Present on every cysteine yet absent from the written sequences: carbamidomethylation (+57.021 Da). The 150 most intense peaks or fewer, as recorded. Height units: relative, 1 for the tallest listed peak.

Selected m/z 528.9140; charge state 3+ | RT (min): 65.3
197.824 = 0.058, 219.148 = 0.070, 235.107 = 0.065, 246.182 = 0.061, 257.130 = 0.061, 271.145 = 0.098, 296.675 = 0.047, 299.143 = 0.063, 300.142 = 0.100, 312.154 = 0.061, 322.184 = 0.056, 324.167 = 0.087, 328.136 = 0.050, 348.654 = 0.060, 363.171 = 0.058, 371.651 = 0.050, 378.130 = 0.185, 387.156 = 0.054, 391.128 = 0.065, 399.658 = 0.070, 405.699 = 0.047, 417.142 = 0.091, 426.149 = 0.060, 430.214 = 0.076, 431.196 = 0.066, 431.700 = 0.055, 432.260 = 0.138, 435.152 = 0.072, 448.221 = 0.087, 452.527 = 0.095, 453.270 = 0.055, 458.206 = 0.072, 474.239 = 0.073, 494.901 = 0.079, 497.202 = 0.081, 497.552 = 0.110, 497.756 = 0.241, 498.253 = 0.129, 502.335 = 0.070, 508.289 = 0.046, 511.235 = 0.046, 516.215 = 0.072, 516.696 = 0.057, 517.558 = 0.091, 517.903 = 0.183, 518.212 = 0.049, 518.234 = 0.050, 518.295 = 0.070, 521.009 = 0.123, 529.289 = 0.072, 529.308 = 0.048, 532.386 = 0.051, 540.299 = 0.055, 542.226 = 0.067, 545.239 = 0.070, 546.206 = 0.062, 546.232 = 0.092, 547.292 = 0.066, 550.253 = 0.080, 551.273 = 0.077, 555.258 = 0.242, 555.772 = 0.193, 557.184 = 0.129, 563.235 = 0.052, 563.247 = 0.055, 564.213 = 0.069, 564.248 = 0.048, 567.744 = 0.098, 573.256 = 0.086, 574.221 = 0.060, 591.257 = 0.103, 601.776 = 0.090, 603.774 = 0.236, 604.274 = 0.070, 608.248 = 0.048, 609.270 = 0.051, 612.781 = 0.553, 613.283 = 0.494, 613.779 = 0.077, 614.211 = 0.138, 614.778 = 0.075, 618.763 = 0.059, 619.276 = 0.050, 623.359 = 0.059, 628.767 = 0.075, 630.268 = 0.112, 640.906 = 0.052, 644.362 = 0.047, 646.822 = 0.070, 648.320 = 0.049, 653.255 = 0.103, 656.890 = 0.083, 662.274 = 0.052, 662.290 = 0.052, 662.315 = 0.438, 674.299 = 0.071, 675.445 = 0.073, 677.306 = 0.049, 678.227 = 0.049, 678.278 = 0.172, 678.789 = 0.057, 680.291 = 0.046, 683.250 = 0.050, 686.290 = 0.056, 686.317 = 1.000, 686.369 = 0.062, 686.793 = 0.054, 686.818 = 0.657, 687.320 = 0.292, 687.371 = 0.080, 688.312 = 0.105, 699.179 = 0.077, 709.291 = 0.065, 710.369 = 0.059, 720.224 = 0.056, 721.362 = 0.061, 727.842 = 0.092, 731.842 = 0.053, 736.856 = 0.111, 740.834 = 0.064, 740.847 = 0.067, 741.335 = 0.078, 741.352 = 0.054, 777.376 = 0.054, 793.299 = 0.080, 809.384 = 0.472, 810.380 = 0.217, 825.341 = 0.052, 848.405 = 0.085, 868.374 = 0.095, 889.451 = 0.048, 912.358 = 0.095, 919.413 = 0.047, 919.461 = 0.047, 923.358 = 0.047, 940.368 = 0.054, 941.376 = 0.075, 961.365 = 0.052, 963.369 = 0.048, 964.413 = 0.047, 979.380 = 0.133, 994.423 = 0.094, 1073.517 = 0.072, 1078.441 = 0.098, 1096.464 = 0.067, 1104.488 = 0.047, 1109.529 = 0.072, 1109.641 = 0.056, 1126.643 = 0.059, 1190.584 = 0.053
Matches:
  NVFDDGKFDDWVK	99%
Mods: none | Molecular formula: C73H101N17O23 | Theoretical neutral mass: 1583.7256 Da | Error: -3.4 ppm | Matched intensity: 38% | Backbone bonds with an ion: 9 of 12 | Precursor neutral mass: 1583.720 Da | Order not fixed by the main ion series: N1-V2, G6-K7, V12-K13
What each peak is:
* 246.182 = y2
* 378.130 = int FDD
* 417.142 = int DDW
* 432.260 = y3
* 435.152 = int FDDG
* 448.221 = int DGKF
* 458.206 = b4-H2O
* 497.756 = y8²⁺
* 498.253 = y8²⁺ isotope
* 547.292 = y4
* 564.213 = int FDDW
* 574.221 = b5-NH3
* 603.774 = y10-H2O²⁺
* 604.274 = y10-H2O²⁺ isotope
* 612.781 = y10²⁺
* 613.283 = y10²⁺ isotope
* 613.779 = y10²⁺ 2nd isotope
* 662.315 = y5
* 677.306 = y11-H2O²⁺
* 686.317 = y11²⁺
* 686.818 = y11²⁺ isotope
* 687.320 = y11²⁺ 2nd isotope
* 809.384 = y6
* 919.461 = y7-H2O
* 1109.529 = y9

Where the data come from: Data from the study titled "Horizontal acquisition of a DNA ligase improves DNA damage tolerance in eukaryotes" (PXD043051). Origin (species): Adineta vaga. Sample conditions: material: whole animal soluble protein extract. Digestion of the proteins employed trypsin. Note that the instrument was timsTOF Pro.